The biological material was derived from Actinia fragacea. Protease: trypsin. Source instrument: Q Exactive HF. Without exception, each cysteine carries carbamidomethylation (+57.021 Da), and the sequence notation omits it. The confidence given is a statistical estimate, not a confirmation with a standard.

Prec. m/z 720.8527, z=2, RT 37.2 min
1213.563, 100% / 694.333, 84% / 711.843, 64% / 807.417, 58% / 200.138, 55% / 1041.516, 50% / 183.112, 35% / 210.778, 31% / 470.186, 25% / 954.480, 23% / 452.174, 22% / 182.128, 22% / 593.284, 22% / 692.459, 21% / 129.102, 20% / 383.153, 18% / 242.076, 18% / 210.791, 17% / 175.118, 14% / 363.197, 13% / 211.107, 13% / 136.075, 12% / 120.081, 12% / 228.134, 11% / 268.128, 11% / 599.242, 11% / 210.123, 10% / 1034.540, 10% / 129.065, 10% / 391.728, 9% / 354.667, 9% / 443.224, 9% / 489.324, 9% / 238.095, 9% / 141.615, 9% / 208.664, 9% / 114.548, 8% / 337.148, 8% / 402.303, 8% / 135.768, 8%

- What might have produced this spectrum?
  #1 QVGDSFITTETSR (high, 99%)

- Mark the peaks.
  120.081 = imm F, 175.118 = y1, 200.138 = a2, 210.123 = b2-H2O, 211.107 = b2-NH3, 228.134 = b2, 268.128 = b3-NH3, 363.197 = y3, 383.153 = b4-NH3, 470.186 = b5-NH3, 593.284 = y5, 694.333 = y6, 711.843 = p-H2O 2+, 807.417 = y7, 954.480 = y8, 1041.516 = y9, 1213.563 = y11

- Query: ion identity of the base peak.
  mz=1213.563; ion=y11; description=the last 11 residues (GDSFITTETSR), charge 1+

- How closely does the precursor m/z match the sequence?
  From the calculated m/z, 720.8519, an error of +1.1 ppm follows.

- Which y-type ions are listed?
  y1, y3, y5, y6, y7, y8, y9 and y11.